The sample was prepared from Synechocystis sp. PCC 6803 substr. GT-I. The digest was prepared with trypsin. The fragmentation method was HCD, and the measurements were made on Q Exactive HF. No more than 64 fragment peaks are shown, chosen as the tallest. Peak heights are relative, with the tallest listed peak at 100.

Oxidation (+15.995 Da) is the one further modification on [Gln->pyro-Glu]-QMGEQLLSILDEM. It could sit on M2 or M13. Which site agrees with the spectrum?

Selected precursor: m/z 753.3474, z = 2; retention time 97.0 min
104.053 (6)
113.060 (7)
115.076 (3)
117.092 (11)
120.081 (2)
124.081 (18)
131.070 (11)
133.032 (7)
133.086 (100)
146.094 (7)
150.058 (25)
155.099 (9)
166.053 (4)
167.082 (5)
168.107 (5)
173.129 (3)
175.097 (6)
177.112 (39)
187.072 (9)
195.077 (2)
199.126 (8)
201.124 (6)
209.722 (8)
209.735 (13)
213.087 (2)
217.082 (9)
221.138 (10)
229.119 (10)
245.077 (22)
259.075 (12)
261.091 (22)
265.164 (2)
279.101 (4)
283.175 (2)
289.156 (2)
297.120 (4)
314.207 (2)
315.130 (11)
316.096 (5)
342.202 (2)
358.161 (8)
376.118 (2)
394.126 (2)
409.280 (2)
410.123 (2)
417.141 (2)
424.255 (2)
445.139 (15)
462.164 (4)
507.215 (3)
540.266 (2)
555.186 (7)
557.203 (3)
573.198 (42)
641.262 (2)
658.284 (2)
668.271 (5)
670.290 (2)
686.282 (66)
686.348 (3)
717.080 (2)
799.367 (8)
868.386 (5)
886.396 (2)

Ion(s) y1+ at 150.058, b5+ at 573.198 and b6+ at 686.282: match for M2, no match for M13. [Gln->pyro-Glu]-QM[Oxidation]GEQLLSILDEM, modified at M2.

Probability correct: 99%
Identified fragments: [(150.058, "y1+"), (279.101, "y2+"), (394.126, "y3+"), (507.215, "y4+"), (259.075, "b2+"), (316.096, "b3+"), (445.139, "b4+"), (573.198, "b5+"), (686.282, "b6+"), (799.367, "b7+"), (886.396, "b8+"), (261.091, "y2-H2O+"), (376.118, "y3-H2O+"), (195.077, "b2-CH4SO+"), (555.186, "b5-H2O+"), (668.271, "b6-H2O+"), (868.386, "b8-H2O+"), (417.141, "a4+"), (658.284, "a6+"), (297.120, "int. GEQ-H2O"), (314.207, "int. LLS"), (315.130, "int. GEQ"), (342.202, "int. ILD"), (358.161, "int. LDE"), (462.164, "int. M[Oxidation]GEQ"), (104.053, "imm(M)")]